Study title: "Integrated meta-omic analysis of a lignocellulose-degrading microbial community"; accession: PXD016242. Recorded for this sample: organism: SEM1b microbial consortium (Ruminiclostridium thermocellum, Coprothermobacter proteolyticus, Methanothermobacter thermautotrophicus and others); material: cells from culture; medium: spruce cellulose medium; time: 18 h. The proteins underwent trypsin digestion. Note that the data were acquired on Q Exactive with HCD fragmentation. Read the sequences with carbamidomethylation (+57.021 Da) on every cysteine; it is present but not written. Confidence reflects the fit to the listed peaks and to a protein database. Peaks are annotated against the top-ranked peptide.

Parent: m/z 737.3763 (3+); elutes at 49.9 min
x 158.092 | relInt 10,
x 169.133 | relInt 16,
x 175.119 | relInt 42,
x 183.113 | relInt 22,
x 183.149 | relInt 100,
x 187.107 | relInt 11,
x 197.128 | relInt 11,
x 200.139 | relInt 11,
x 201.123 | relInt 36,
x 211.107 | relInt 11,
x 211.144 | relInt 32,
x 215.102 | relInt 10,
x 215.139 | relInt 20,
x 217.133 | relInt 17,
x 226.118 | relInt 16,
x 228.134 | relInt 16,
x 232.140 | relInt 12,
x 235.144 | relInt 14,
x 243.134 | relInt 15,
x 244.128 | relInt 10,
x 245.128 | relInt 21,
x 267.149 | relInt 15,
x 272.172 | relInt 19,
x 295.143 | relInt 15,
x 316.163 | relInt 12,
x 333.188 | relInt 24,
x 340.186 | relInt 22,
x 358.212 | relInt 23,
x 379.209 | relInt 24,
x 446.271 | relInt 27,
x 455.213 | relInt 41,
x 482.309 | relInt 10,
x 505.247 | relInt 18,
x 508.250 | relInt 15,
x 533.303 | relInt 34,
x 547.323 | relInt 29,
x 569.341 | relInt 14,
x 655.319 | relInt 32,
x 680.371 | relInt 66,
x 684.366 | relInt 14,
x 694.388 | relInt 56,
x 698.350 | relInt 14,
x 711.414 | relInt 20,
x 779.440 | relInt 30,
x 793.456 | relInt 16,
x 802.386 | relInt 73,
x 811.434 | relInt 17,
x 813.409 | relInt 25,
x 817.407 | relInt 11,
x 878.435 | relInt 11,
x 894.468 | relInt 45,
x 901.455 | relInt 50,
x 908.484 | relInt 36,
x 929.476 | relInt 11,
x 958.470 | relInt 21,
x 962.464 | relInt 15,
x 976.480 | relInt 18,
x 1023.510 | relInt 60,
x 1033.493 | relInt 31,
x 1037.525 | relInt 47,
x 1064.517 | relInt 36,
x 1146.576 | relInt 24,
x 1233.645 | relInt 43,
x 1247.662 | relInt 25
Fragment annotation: y1 175.119, y3 379.209, y4 508.250, y5 655.319, y6 802.386, y7 901.455, y8 1064.517, b2 200.139, b9 813.409, b10 976.480, b11 1033.493, b12 1146.576, y1-NH3 158.092, b2-NH3 183.113, b10-H2O 958.470
Proposed peptides:
1) KADVVDAGGYGLYVFFEGFR [good]
PTMs: none; Elemental formula: C105H148N24O29; Matched intensity: 26%; Backbone bonds with an ion: 11 of 19; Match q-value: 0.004; Species: Coprothermobacter proteolyticus; Neutral mass: 2209.107 Da; Stretches of unproven order: K1-A2, D3-G9, G18-F19
Another precursor seems to contribute: EVDKPFLM[Oxidation]PIEDVFSITGR (3+), giving y2 232.140, y3 333.188, y4 446.271, y5 533.303, y6 680.371, y7 779.440, y8 894.468, y9 1023.510, y11 1233.645